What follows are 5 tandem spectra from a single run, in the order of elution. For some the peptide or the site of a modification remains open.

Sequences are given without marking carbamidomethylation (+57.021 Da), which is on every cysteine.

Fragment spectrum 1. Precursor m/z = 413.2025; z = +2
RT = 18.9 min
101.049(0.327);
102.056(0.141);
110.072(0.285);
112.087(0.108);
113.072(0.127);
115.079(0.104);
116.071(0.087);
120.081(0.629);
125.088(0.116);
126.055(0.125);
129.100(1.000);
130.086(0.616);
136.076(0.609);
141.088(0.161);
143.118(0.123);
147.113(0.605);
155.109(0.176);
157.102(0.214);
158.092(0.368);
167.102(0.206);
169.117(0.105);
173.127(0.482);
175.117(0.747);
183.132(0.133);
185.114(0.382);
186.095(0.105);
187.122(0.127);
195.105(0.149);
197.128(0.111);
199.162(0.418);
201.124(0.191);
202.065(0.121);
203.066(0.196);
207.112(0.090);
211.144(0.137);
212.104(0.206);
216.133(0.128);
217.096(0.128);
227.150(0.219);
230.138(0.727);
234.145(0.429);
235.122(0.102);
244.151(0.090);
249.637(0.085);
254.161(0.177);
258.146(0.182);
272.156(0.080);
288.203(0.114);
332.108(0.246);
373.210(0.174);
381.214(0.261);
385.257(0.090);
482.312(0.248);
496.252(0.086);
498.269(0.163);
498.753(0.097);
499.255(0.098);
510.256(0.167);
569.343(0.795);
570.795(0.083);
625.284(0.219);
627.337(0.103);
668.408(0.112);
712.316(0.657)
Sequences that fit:
1. LSDEFSK	good
PTMs: none | Backbone bonds with an ion: 6 of 6 | Organism: Homo sapiens | Residues the ladder does not order: none
Fragment matches: 102.056: Imm-E, 120.081: Imm-F, 130.086: y1-NH3, 147.113: y1, 173.127: a2, 201.124: b2, 216.133: y2-H2O, 234.145: y2, 332.108: int. SDE, 381.214: y3, 510.256: y4, 625.284: y5, 712.316: y6

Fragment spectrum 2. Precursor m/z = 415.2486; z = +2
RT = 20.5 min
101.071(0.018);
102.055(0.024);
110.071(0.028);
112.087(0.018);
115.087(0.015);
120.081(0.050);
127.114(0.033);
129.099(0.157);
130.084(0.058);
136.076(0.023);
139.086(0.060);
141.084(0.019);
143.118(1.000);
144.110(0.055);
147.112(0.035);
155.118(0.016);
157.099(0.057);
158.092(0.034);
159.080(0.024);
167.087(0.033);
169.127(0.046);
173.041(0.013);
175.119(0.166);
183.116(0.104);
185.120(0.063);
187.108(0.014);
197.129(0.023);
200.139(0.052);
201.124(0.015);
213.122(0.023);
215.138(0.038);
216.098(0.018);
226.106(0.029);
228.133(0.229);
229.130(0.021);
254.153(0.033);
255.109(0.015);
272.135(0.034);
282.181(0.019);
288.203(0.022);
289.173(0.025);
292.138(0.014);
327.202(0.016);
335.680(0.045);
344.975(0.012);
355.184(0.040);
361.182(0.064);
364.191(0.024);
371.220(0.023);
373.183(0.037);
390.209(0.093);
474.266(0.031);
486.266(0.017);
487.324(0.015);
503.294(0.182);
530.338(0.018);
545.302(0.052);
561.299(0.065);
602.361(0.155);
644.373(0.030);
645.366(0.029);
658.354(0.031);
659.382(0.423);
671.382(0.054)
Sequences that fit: unassigned

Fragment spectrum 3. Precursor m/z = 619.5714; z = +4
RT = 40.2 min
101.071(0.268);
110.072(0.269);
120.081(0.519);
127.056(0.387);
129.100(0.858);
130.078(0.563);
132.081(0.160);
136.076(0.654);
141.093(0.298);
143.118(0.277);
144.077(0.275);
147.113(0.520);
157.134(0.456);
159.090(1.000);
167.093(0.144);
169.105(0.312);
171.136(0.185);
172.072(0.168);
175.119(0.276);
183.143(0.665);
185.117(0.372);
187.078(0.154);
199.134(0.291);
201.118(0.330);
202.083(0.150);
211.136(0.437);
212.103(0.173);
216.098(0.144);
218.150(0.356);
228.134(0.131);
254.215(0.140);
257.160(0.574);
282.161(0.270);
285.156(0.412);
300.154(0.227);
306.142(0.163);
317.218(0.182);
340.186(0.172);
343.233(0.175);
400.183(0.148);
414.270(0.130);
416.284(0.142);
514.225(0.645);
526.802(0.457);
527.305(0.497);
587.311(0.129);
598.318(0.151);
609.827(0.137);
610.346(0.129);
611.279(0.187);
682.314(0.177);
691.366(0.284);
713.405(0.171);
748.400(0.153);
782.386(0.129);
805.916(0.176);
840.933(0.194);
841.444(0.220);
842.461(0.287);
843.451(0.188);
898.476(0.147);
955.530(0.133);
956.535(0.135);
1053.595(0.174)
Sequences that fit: unassigned

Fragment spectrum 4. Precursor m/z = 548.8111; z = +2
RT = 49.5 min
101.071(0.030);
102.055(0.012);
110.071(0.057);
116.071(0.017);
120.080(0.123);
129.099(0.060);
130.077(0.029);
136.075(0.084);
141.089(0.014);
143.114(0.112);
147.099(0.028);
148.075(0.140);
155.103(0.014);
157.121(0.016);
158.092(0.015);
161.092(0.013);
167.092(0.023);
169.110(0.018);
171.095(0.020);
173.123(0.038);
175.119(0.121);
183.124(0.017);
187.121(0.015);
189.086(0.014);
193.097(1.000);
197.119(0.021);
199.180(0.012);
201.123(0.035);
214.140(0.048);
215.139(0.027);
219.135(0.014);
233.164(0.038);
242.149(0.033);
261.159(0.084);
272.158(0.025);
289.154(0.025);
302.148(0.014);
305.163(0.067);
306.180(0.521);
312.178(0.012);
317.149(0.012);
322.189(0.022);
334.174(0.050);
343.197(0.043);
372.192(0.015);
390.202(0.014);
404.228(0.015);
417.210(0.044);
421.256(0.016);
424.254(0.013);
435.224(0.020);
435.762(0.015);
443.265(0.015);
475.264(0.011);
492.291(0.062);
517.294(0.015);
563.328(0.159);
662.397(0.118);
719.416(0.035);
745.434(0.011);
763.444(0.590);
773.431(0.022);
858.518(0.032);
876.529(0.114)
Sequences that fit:
1. GYLLFLTNR	tentative
Fragment matches: 120.080: Imm-F, 136.075: Imm-Y, 158.092: y1-NH3, 175.119: y1, 193.097: a2, 215.139: int. LT, 233.164: int. LF-CO, 261.159: int. LF, 306.180: a3, 334.174: b3, 745.434: y6-H2O, 763.444: y6, 858.518: y7-H2O, 876.529: y7

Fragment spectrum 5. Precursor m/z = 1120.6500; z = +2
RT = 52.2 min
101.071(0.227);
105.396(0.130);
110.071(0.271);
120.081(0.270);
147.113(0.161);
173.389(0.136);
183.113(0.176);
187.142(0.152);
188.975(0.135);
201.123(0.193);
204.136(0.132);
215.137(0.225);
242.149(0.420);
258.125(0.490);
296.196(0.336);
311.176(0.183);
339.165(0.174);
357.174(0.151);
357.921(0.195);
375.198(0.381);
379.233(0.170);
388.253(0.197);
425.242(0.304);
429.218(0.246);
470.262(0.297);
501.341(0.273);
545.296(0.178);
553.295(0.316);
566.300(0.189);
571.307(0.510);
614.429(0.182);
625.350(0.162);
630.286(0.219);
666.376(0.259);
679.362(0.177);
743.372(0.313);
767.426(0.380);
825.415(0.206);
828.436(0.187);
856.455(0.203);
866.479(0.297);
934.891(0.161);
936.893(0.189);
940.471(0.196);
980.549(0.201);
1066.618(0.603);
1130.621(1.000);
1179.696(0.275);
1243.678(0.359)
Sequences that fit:
1. VTLQEVLTLLPNSM(ox)ALLLQK	good
PTMs: oxidation on M14 | Backbone bonds with an ion: 7 of 19 | Organism: Homo sapiens | Residues the ladder does not order: V1-T2, L3-E5, V6-L10, P11-A15, L18-Q19
Fragment matches: 101.071: Imm-Q, 147.113: y1, 183.113: b2-H2O, 201.123: b2, 296.196: b3-H2O, 339.165: int. QEV-H2O, 357.174: int. QEV, 388.253: y3, 425.242: b4-NH3, 470.262: int. LQEV, 501.341: y4, 553.295: b5-H2O, 571.307: b5, 614.429: y5, 630.286: int. PNSM(ox)AL, 1066.618: y10-CH4SO, 1130.621: y10

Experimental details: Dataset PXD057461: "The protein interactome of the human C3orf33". Source organism: Homo sapiens. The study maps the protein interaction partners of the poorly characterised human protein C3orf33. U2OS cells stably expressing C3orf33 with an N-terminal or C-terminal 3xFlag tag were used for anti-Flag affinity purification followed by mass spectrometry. Sample details: strain: U2OS; material: cells; genotype: stable expression of 3xFlag-tagged C3orf33; treatment: anti-Flag affinity purification; medium: DMEM high glucose with 10% FBS; extract: anti-Flag bead eluate (3xFlag peptide competition). The enzyme used for digestion was trypsin. Tandem mass spectra were obtained on Q Exactive.